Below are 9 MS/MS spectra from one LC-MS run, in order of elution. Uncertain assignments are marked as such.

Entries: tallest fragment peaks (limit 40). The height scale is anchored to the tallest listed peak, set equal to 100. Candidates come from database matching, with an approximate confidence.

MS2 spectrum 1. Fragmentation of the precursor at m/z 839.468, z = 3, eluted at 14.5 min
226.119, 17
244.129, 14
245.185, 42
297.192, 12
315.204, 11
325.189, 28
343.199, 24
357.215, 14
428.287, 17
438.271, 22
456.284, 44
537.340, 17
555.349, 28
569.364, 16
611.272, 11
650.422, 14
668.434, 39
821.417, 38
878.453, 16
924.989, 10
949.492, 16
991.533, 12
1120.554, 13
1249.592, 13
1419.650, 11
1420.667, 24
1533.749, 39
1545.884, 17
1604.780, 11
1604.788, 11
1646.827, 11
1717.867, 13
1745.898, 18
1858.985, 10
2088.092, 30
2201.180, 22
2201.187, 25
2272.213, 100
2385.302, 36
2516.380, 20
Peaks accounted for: 428.287 = y7 2+ | 343.199 = b4 | 456.284 = b5 | 2385.302 = y22-NH3 | 325.189 = b4-H2O | 438.271 = b5-H2O | 315.204 = a4
Suggested sequence: ITAGITGLSEVQFDVERRVKPLS selected as M+1
ID confidence: 0.20
Not ruled out: GTLAWVDLSGTIVLW(+3.99)DVLGKGRR 0.15; GTLAW(+3.99)VDLSGTIVLWDVLGKGRR 0.15

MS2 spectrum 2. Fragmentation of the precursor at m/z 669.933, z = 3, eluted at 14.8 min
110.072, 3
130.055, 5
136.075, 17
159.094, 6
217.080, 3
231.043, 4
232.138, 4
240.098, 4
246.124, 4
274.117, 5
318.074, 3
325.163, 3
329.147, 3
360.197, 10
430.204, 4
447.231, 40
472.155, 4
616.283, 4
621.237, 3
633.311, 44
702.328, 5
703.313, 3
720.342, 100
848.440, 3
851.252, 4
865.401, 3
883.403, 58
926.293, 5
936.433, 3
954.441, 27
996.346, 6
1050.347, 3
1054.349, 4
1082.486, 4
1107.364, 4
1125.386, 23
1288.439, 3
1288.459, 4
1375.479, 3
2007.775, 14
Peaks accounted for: 232.138 = y2 | 360.197 = y3 | 447.231 = y4 | 633.311 = y5 | 720.342 = y6 | 883.403 = y7 | 954.441 = y8 | 1082.486 = y9 | 217.080 = b2 | 926.293 = b6 | 1054.349 = b7 | 1125.386 = b8 | 1288.439 = b9 | 1375.479 = b10 | 430.204 = y4-NH3 | 616.283 = y5-NH3 | 702.328 = y6-H2O | 703.313 = y6-NH3 | 865.401 = y7-H2O | 936.433 = y8-H2O | 1107.364 = b8-H2O | 2007.775 = p | 246.124 = int(SW-CO) | 274.117 = int(SW) | 329.147 = int(AEQ) | 136.075 = imm. Y | 159.094 = imm. W
Suggested sequence: SEC(+305.07)TAEQAYSWSQGR
ID confidence: 0.85
Elemental formula: C80H118N24O33S2 | Bond coverage: 9 of 14

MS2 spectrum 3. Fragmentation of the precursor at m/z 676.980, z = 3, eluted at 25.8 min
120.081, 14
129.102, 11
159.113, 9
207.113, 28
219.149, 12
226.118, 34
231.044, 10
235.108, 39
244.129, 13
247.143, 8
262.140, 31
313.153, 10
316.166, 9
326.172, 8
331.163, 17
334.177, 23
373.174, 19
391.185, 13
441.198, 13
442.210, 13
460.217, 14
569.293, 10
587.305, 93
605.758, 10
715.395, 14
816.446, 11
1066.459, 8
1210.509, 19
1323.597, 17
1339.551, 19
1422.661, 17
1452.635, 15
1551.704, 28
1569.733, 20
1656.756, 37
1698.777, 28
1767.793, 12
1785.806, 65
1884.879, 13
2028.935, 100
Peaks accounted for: 262.140 = y2 | 391.185 = y3 | 587.305 = y5 | 715.395 = y6 | 816.446 = y7 | 1339.551 = y9 | 1452.635 = y10 | 1551.704 = y11 | 1698.777 = y12 | 1785.806 = y13 | 1884.879 = y14 | 244.129 = b3 | 331.163 = b4 | 1767.793 = b14 | 129.102 = y1-H2O | 373.174 = y3-H2O | 569.293 = y5-H2O | 226.118 = b3-H2O | 313.153 = b4-H2O | 460.217 = b5-H2O | 2028.935 = p | 207.113 = int(SF-CO) | 219.149 = int(FV-CO) | 235.108 = int(SF) | 247.143 = int(FV) | 316.166 = int(VSF-H2O) | 326.172 = int(PVE) | 334.177 = int(VSF) | 441.198 = int(PVED) | 120.081 = imm. F
Suggested sequence: GSVSFVIDC(+305.07)TKPVEDK
ID confidence: 0.90
Elemental formula: C85H137N21O32S2 | Bond coverage: 11 of 15

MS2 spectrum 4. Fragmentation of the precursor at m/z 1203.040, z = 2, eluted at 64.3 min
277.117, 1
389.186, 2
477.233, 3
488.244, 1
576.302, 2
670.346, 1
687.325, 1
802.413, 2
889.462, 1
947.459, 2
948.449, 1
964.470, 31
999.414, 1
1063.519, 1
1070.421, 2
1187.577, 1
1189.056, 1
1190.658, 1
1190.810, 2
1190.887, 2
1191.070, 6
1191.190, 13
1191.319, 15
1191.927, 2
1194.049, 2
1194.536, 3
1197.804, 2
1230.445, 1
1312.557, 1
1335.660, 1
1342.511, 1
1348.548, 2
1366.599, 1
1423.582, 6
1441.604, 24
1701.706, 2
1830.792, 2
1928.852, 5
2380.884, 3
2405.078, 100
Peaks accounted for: 1701.706 = y14 | 947.459 = b8 | 1194.049 = p-NH3 2+
Suggested sequence: QEFGLKPM(+15.99)NC(+57.02)PGHC(+57.02)LMFGHK selected as M+1
ID confidence: 0.20
Not ruled out: Q(+0.98)EFGLKPM(+15.99)NC(+57.02)PGHC(+57.02)LMFGHK 0.15; QEFGLKPM(+15.99)N(+0.98)C(+57.02)PGHC(+57.02)LMFGHK 0.15
Deamidation and a 13C precursor both add about 1 Da.

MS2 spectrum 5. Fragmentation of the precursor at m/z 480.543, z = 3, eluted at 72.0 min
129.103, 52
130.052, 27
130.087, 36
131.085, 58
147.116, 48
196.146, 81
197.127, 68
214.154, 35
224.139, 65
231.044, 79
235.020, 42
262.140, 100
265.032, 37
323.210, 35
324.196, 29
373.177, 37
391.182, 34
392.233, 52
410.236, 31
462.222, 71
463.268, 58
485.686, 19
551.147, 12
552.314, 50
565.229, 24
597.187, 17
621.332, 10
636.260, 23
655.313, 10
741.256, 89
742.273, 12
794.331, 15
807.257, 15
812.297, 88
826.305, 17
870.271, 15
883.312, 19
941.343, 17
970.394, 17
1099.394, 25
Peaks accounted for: 262.140 = y2 | 391.182 = y3 | 462.222 = y4 | 941.343 = y6 | 1099.394 = y8 | 129.103 = y1-H2O | 130.087 = y1-NH3 | 373.177 = y3-H2O | 224.139 = b2-H2O | 323.210 = b3-H2O | 324.196 = b3-NH3 | 410.236 = b4-H2O | 552.314 = b6-H2O | 214.154 = a2
Suggested sequence: QLVSAAC(+305.07)AEDK
ID confidence: 0.60

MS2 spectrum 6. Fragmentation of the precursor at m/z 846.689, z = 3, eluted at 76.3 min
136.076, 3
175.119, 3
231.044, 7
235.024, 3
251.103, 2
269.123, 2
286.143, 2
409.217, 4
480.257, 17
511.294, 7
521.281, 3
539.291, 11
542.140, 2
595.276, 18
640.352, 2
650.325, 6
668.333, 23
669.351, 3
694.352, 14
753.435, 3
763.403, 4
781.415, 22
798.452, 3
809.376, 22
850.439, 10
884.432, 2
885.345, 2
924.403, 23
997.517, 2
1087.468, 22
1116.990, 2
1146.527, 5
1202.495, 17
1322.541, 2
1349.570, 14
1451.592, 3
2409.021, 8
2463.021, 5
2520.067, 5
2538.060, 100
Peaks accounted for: 175.119 = y1 | 409.217 = y3 | 480.257 = y4 | 595.276 = y5 | 694.352 = y6 | 809.376 = y7 | 924.403 = y8 | 1087.468 = y9 | 1202.495 = y10 | 1349.570 = y11 | 2409.021 = y18 | 539.291 = b5 | 668.333 = b6 | 781.415 = b7 | 1451.592 = b10 | 269.123 = b2-NH3 | 521.281 = b5-H2O | 650.325 = b6-H2O | 763.403 = b7-H2O | 511.294 = a5 | 2538.060 = p | 136.076 = imm. Y
Suggested sequence: ERGPVEIC(+305.07)FDYDDVDAAYR
ID confidence: 0.85
Elemental formula: C107H156N28O40S2 | Bond coverage: 14 of 18

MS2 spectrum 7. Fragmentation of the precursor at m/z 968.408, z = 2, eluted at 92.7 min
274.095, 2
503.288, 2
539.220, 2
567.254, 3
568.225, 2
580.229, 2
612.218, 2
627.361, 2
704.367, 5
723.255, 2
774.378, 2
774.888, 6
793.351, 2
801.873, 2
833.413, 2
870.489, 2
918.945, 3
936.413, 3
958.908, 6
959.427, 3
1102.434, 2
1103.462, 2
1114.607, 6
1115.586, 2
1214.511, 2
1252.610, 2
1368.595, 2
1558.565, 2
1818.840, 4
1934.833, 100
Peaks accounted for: 503.288 = y5 | 704.367 = y7 | 833.413 = y8 | 1114.607 = y11 | 1368.595 = y13
Suggested sequence: DAQ(+0.98)DHS(+79.97)SPLAESNGSLAR
ID confidence: 0.25
Not ruled out: DAQDHSS(+79.97)PLAESNGSLAR selected as M+1 0.20; DAQDHS(+79.97)SPLAESNGSLAR selected as M+1 0.15

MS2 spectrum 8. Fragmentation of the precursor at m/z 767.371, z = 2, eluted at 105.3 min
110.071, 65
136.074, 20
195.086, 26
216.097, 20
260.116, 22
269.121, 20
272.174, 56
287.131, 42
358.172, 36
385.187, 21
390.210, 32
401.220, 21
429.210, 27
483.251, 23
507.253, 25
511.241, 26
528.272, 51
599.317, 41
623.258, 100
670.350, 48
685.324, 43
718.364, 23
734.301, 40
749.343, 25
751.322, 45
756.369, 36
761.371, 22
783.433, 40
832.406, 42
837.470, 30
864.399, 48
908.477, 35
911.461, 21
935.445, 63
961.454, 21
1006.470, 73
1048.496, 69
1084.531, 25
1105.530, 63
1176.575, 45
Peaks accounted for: 272.174 = y2 | 623.258 = y5 | 751.322 = y6 | 864.399 = y7 | 935.445 = y8 | 1006.470 = y9 | 1105.530 = y10 | 1176.575 = y11 | 216.097 = b2 | 287.131 = b3 | 358.172 = b4 | 429.210 = b5 | 528.272 = b6 | 599.317 = b7 | 670.350 = b8 | 783.433 = b9 | 734.301 = y6-NH3 | 837.470 = y8-H3PO4 | 908.477 = y9-H3PO4 | 269.121 = b3-H2O | 511.241 = b6-NH3
Suggested sequence: SQAAAVAAIQPSS(+79.97)PR
ID confidence: 0.90
Not ruled out: SQAAAVAAIQPS(+79.97)SPR 0.10
The doubt is over which residue is modified.
Elemental formula: C61H105N20O24P | Bond coverage: 10 of 14

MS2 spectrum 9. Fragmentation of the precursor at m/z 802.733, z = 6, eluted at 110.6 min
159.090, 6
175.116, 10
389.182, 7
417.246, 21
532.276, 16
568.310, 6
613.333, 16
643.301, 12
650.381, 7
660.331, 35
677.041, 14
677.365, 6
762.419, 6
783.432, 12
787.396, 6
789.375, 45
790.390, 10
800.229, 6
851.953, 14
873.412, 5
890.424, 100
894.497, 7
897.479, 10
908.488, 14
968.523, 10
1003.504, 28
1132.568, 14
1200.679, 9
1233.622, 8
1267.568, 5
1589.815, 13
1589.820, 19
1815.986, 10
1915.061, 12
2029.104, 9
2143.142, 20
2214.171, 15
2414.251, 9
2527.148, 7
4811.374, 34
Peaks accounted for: 175.116 = y1 | 417.246 = y3 | 532.276 = y4 | 660.331 = y5 | 789.375 = y6 | 890.424 = y7 | 1003.504 = y8 | 1132.568 = y9 | 2527.148 = y18 | 613.333 = b5 | 783.432 = b7 | 897.479 = b8 | 968.523 = b9 | 1589.815 = b15 | 851.953 = b16 2+ | 568.310 = b16 3+ | 1815.986 = b17 | 908.488 = b17 2+ | 1915.061 = b18 | 2029.104 = b19 | 677.041 = b19 3+ | 2143.142 = b20 | 2214.171 = b21 | 762.419 = b22 3+ | 2414.251 = b23 | 643.301 = y5-NH3 | 873.412 = y7-NH3 | 4811.374 = p
Suggested sequence: RVVEEVANAHGGRVDILVNNAAEQYVRPC(+305.07)ITEITEQDLER
ID confidence: 0.75

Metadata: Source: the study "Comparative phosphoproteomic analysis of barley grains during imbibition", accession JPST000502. Experimental condition: organism: Hordeum vulgare; strain: Golden Promise; material: embryo; extract: phosphopeptide enrichment (HAMMOC, titania). For digestion, trypsin was used. The instrument used was TripleTOF 5600.